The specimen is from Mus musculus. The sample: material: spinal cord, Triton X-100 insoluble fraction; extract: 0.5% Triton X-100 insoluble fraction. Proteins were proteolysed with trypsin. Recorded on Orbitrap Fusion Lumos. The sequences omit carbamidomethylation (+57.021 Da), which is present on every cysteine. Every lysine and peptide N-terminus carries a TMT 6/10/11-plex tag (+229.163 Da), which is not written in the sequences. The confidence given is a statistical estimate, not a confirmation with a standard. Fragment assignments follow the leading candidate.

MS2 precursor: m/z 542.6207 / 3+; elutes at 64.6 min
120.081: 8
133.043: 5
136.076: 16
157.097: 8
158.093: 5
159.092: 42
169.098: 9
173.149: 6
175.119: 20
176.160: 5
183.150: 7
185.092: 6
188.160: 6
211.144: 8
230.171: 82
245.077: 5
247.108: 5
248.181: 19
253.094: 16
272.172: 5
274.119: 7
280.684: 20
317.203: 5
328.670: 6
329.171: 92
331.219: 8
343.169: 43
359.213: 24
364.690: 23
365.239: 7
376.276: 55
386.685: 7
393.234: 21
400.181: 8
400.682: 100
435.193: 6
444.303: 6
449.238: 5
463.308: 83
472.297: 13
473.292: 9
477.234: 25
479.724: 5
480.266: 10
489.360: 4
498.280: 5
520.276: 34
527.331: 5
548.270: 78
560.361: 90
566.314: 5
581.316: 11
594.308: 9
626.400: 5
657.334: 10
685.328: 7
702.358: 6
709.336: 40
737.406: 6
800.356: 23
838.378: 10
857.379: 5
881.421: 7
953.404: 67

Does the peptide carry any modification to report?
No, none to report.

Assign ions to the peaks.
y1 +K = 376.276; y2 +S = 463.308; y3 +P = 560.361; y3^2+ = 280.684; b1 +Y = 393.234; b2 +S = 480.266; b3 +N = 594.308; b4 +D = 709.336; b5 +E = 838.378; b6 +D = 953.404; y3-17^2+ = 272.172; a1 = 365.239; a3 = 566.314; Y immonium = 136.076; whole tag = 230.171

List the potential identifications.
YSNDEDLPSK - secure, 99%

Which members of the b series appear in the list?
b1, b2, b3, b4, b5 and b6.

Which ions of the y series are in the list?
y1, y2 and y3.

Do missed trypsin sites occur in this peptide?
Count: 0.